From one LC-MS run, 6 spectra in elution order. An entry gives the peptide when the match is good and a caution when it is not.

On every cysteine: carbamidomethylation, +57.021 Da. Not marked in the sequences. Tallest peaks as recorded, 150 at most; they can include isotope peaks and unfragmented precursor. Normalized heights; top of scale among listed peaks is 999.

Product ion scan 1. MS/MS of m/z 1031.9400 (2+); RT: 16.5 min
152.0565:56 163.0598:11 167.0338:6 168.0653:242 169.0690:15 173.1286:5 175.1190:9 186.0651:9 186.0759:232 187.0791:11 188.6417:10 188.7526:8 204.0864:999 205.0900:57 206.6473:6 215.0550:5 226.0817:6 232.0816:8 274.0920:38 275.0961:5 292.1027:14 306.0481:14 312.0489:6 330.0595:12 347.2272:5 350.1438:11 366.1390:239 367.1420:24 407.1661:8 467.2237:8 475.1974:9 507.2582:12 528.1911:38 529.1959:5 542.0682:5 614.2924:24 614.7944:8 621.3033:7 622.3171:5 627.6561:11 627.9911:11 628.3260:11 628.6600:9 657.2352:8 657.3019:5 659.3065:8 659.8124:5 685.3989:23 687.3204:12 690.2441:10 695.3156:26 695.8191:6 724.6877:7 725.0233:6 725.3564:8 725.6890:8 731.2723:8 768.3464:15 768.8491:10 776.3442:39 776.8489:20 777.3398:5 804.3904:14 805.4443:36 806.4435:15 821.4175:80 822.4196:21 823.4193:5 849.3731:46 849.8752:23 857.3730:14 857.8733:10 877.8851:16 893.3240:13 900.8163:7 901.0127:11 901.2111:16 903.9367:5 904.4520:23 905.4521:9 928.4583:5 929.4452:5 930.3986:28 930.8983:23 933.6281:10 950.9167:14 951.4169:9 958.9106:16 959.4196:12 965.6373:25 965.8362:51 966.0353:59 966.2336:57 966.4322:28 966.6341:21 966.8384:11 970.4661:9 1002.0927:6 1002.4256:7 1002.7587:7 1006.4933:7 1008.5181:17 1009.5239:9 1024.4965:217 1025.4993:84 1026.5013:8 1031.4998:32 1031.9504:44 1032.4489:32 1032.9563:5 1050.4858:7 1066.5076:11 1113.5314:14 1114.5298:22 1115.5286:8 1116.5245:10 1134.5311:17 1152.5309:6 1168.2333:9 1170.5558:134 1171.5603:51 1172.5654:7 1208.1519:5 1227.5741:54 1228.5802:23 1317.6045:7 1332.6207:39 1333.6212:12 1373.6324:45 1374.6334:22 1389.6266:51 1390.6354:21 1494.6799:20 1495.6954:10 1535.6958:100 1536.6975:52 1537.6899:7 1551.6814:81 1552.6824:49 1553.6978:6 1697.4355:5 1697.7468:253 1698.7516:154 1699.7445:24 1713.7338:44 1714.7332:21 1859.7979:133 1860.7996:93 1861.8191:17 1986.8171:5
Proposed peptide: none found
Observed mass: 2061.865 Da

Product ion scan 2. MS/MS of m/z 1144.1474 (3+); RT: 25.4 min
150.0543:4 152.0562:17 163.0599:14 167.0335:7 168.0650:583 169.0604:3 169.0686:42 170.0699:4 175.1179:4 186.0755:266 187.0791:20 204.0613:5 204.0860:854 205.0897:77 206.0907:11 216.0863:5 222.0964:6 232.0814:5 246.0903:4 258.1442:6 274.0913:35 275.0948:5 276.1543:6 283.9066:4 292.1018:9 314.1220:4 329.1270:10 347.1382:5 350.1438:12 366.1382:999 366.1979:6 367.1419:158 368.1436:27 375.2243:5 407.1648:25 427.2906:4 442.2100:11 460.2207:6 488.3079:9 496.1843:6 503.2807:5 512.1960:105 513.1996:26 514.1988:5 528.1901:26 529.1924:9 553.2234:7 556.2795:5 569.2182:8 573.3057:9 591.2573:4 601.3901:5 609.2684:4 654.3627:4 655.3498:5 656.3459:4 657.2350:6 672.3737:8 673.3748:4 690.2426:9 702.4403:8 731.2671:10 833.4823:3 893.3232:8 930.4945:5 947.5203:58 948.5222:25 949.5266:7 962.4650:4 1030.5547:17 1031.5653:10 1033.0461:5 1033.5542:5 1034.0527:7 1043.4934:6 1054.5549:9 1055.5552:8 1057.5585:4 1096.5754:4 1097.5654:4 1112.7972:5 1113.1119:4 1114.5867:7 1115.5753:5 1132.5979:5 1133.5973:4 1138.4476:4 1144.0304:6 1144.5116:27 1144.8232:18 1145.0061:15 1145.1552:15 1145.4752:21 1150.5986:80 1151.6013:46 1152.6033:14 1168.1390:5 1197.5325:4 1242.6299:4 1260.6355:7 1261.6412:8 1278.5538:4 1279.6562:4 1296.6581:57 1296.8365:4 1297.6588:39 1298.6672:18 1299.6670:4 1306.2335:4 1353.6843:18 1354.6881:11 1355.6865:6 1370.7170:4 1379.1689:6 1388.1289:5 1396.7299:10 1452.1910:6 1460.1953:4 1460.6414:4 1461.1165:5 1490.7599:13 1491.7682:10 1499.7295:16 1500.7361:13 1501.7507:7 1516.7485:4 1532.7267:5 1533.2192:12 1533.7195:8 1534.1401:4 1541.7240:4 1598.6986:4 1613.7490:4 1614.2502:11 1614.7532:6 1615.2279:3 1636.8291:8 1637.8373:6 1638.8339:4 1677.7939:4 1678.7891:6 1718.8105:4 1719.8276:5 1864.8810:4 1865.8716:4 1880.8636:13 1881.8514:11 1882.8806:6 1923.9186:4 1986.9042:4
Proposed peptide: no confident match
Observed mass: 3429.420 Da

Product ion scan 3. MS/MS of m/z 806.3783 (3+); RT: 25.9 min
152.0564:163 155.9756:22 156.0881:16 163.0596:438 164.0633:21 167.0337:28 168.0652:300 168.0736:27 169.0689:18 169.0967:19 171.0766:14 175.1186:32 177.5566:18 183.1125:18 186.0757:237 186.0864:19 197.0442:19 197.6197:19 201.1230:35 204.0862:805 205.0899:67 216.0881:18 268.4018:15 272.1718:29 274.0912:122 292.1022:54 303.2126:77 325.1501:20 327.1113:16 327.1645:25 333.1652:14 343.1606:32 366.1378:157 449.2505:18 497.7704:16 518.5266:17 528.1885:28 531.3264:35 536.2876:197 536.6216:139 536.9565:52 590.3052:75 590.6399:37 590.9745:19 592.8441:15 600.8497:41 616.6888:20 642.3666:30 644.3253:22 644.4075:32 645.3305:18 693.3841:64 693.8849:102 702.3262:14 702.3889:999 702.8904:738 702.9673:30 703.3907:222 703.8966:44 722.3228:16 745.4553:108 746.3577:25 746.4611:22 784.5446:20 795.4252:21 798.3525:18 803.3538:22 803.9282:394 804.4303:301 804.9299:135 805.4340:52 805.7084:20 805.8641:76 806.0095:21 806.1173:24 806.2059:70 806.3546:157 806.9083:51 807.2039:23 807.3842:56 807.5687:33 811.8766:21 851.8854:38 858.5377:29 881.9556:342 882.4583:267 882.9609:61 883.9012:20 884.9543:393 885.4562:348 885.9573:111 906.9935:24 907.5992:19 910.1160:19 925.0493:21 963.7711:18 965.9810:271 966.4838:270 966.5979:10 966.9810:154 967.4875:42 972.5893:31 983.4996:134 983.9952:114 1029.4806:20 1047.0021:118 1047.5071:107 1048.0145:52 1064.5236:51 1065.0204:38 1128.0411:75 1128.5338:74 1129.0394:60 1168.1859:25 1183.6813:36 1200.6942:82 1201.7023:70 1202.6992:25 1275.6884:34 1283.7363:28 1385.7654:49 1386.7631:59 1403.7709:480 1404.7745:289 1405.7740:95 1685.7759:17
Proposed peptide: EVNITIIDRK, glycosylated (about 1216 Da of glycan, composition uncertain) [90%]
Observed mass: 2416.113 Da
Identified fragments:
702.3889	Y1^2
204.0862	HexNAc oxonium
702.8904	Y1^2 13C
1403.7709	Y1
803.9282	Y2^2
884.9543	Y3^2
885.4562	Y3^2 13C
804.4303	Y2^2 13C
168.0652	HexNAc-2H2O oxonium
1404.7745	Y1 13C
965.9810	Y4^2
966.4838	Y4^2 13C
186.0757	HexNAc-H2O oxonium
703.3907	Y1^2 13C2
536.2876	Y2^3
366.1378	HexHexNAc oxonium
966.9810	Y4^2 13C2
536.6216	Y2^3 13C
804.9299	Y2^2 13C2
1047.0021	Y5^2
885.9573	Y3^2 13C2
745.4553	y6
1047.5071	Y5^2 13C
1405.7740	Y1 13C2
1200.6942	Y0
303.2126	y2
590.3052	Y3^3
1201.7023	Y0 13C
205.0899	HexNAc oxonium 13C
536.9565	Y2^3 13C2
805.4340	Y2^2 13C3
1048.0145	Y5^2 13C2
703.8966	Y1^2 13C3
967.4875	Y4^2 13C3
600.8497	Y0^2
590.6399	Y3^3 13C
201.1230	a2
531.3264	y4
343.1606	b3
644.4075	y5
972.5893	y8
858.5377	y7
528.1885	Hex2HexNAc oxonium
1202.6992	Y0 13C2
746.4611	y6 13C
644.3253	Y4^3
325.1501	b3-H2O
590.9745	Y3^3 13C2
169.0689	HexNAc-2H2O oxonium 13C

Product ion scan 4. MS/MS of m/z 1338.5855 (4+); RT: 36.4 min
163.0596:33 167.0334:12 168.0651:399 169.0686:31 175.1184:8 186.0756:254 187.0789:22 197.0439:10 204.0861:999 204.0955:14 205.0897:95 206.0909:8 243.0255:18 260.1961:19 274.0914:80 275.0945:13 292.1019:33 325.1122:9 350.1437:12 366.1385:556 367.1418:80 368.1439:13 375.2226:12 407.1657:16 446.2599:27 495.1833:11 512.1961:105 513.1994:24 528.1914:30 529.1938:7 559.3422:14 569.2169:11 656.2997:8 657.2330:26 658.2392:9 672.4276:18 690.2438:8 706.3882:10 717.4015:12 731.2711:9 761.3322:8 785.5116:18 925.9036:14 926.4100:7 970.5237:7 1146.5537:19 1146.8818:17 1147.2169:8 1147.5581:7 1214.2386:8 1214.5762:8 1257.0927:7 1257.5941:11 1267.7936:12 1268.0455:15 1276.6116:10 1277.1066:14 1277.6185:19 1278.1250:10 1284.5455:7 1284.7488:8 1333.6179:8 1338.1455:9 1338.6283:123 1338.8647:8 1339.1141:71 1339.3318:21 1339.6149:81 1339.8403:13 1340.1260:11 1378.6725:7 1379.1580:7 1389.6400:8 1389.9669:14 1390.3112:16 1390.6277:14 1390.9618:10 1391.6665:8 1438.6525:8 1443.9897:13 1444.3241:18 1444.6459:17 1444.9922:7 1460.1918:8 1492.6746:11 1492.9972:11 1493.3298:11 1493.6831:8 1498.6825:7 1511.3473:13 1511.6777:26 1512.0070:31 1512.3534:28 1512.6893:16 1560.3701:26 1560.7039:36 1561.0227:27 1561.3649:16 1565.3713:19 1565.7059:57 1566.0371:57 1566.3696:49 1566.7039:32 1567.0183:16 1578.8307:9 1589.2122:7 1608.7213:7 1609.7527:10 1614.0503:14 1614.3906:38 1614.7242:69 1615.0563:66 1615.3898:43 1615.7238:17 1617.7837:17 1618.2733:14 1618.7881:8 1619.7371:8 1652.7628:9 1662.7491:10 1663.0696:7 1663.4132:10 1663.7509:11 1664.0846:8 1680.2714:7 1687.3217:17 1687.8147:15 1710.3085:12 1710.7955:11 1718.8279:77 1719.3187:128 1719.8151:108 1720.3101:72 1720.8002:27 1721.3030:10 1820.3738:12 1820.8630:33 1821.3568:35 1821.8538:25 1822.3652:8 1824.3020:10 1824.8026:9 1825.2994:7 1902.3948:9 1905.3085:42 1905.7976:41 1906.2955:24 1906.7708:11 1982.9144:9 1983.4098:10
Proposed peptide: not identified
Observed mass: 5350.313 Da

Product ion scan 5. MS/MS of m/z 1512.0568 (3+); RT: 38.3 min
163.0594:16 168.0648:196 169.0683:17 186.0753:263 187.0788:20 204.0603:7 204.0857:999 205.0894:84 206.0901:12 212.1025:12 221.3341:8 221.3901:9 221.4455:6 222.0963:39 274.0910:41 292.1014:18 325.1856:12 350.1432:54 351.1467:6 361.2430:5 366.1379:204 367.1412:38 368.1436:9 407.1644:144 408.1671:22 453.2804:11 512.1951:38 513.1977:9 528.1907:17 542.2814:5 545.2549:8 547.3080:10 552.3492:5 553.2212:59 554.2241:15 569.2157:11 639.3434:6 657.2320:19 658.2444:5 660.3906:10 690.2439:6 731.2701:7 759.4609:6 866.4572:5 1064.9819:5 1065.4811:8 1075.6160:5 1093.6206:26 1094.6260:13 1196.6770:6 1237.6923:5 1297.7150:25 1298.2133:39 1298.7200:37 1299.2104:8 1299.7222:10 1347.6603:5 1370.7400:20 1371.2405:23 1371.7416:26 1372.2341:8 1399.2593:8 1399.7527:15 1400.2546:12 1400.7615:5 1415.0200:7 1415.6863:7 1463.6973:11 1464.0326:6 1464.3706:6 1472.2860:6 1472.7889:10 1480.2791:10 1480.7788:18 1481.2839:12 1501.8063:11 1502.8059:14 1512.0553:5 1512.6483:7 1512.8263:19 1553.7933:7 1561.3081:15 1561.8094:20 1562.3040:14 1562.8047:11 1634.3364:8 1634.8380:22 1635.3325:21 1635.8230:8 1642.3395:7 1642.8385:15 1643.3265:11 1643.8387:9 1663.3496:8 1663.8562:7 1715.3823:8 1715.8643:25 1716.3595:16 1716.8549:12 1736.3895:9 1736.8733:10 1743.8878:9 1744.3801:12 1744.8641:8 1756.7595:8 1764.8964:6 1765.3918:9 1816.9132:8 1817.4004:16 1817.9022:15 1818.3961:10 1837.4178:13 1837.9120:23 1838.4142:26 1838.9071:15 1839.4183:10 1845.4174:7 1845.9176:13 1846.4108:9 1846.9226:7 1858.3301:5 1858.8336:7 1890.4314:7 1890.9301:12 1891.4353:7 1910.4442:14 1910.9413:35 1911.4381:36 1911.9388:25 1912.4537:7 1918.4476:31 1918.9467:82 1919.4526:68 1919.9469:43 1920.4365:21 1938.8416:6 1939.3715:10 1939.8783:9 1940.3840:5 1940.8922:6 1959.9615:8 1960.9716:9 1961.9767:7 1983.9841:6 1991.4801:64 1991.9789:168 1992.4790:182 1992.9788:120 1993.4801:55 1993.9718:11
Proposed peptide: no reliable match
Observed mass: 4533.149 Da

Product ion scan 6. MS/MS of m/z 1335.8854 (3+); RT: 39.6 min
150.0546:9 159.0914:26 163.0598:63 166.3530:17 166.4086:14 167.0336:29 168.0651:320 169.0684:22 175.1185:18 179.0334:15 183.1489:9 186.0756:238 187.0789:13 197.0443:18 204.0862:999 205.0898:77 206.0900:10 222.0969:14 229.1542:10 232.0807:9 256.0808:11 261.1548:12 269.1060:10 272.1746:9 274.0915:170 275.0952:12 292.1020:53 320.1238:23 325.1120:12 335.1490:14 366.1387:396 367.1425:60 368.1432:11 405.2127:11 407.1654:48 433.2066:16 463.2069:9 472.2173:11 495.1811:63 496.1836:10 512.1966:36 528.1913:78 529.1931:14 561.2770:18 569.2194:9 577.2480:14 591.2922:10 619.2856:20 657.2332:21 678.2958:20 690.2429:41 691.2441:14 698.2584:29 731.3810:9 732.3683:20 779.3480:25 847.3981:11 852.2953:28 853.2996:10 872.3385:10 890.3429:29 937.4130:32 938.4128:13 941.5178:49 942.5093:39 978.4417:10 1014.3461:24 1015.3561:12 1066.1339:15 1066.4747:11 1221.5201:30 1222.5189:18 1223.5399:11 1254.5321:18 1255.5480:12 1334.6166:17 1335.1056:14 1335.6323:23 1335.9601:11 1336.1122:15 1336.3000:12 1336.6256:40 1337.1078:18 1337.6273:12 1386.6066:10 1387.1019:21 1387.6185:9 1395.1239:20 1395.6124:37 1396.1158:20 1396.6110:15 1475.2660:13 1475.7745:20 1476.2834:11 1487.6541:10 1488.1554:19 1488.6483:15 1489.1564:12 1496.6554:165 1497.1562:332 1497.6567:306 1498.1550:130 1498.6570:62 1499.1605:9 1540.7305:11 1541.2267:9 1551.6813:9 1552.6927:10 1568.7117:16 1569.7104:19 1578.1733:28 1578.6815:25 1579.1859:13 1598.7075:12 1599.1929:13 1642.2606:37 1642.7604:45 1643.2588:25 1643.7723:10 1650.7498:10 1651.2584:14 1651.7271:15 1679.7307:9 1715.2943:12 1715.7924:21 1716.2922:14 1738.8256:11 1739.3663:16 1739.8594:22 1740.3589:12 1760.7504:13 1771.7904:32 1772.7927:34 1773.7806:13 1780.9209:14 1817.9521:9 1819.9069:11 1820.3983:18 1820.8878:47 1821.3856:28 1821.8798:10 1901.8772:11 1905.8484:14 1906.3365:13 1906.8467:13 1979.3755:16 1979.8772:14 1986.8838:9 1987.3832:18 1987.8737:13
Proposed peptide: FDGLWIDMNEPSSFVNGTTTNQCR carrying about 1216 Da of N-glycan of unsettled composition [90%]
Observed mass: 4004.634 Da
Identified fragments:
204.0862	HexNAc oxonium
366.1387	HexHexNAc oxonium
1497.1562	Y1^2 13C
168.0651	HexNAc-2H2O oxonium
1497.6567	Y1^2 13C2
186.0756	HexNAc-H2O oxonium
1496.6554	Y1^2
1498.1550	Y1^2 13C3
528.1913	Hex2HexNAc oxonium
205.0898	HexNAc oxonium 13C
367.1425	HexHexNAc oxonium 13C
937.4130	y8
1221.5201	b10
159.0914	imm. W
779.3480	y6
320.1238	b3
169.0684	HexNAc-2H2O oxonium 13C
732.3683	b6
678.2958	y5
619.2856	b5
1395.1239	Y0^2
1569.7104	y14 13C
175.1185	y1
1222.5189	b10 13C
1568.7117	y14
433.2066	b4
577.2480	y4
529.1931	Hex2HexNAc oxonium 13C
335.1490	y2
938.4128	y8 13C
187.0789	HexNAc-H2O oxonium 13C
405.2127	a4
368.1432	HexHexNAc oxonium 13C2
847.3981	b7
472.2173	internal DGLW
591.2922	a5

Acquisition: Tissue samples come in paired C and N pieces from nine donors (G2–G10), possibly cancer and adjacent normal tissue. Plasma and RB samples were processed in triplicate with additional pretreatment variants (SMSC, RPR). Cleavage enzyme: trypsin. Fragmentation technique: HCD.